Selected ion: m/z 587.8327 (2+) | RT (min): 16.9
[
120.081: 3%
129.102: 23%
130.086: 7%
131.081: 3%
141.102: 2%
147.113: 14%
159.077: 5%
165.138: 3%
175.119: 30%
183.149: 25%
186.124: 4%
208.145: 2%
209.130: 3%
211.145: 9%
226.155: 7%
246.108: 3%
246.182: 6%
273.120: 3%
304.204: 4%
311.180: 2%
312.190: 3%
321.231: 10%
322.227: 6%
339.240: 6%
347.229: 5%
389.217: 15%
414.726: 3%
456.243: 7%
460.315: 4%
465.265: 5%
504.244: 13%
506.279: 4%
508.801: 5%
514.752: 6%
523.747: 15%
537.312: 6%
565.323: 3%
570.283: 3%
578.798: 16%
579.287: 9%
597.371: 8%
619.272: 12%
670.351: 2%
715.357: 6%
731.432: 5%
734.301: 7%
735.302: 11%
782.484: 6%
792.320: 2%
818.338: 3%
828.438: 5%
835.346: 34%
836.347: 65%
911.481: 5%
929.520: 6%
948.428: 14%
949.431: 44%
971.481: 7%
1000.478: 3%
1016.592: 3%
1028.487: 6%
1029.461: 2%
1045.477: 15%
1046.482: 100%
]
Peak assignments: y1 +K 147.113 | y2 +V 246.182 | y3 +T 347.229 | y4 +L 460.315 | y5 +H 597.371 | y6 +K[Carbamidomethyl] 782.484 | y8 +SF 1016.592 | y8++ 508.801 | y9++ +G 537.312 | b2 +TG 159.077 | b3 +S 246.108 | b6 +FK[Carbamidomethyl]H 715.357 | b7 +L 828.438 | b7++ 414.726 | y1-H2O 129.102 | y1-NH3 130.086 | b8-H2O 911.481 | b8-H2O++ 456.243 | a2 131.081 | imm F 120.081
Best hit: TGSFK[Carbamidomethyl]HLTVK
Confidence in the match: fairly high, 90%
Also possible: none found
Modifications: carbamidomethylation on K5 | Chemical formula: C53H87N15O15 | Cleavages seen: 9 of 9 | Residues the ladder does not order: none

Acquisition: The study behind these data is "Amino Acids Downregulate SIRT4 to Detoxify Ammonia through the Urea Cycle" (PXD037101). Species of origin: Mus musculus. Sample conditions: material: liver; extract: carbamyl-lysine peptide immunoenrichment. Protease: trypsin. MS2 spectra: HCD, acquired on Orbitrap Fusion Lumos.